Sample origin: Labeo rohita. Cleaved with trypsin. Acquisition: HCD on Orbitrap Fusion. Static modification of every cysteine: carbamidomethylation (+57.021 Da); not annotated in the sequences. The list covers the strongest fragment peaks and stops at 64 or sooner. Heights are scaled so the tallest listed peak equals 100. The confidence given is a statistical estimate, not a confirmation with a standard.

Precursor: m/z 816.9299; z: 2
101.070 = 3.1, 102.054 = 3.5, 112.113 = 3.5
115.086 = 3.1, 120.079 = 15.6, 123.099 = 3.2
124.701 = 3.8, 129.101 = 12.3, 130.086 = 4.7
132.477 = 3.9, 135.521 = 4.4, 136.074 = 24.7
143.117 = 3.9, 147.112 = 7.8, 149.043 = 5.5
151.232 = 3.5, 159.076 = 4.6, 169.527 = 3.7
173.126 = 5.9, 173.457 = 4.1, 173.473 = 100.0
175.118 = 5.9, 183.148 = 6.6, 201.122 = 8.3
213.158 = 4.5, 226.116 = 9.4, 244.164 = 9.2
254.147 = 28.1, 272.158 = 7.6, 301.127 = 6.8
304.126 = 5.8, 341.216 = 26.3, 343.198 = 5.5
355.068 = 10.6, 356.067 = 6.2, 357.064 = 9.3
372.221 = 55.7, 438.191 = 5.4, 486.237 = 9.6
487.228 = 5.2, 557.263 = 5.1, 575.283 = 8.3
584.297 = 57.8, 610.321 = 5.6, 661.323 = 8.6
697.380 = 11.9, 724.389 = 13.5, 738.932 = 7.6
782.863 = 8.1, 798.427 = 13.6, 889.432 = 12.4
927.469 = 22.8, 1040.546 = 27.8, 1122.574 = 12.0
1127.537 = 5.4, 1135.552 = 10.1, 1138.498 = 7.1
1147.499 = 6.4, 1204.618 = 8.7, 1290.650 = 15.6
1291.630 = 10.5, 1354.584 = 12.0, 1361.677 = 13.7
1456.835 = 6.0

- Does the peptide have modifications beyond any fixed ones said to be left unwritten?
  None.

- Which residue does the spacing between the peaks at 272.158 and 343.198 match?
  With a residue mass of 71.037, alanine (A) matches the gap of 71.040.

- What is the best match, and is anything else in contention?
  1) ASIASYLETIPDPQK (0.99)

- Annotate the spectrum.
  101.070 (imm Q), 102.054 (imm E), 129.101 (y1-H2O), 130.086 (y1-NH3), 136.074 (imm Y), 147.112 (y1), 159.076 (b2), 173.126 (int SI-CO), 201.122 (int SI), 226.116 (int PQ), 244.164 (a3), 254.147 (b3-H2O), 272.158 (b3), 343.198 (b4), 372.221 (y3), 438.191 (int PDPQ), 575.283 (b6-H2O), 584.297 (y5), 697.380 (y6), 798.427 (y7), 927.469 (y8), 1040.546 (y9), 1290.650 (y11), 1361.677 (y12)

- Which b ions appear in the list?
  b2, b3 and b4.

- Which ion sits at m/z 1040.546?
  Ion y9 is the peak at m/z 1040.546: the last 9 residues (LETIPDPQK), charge 1+.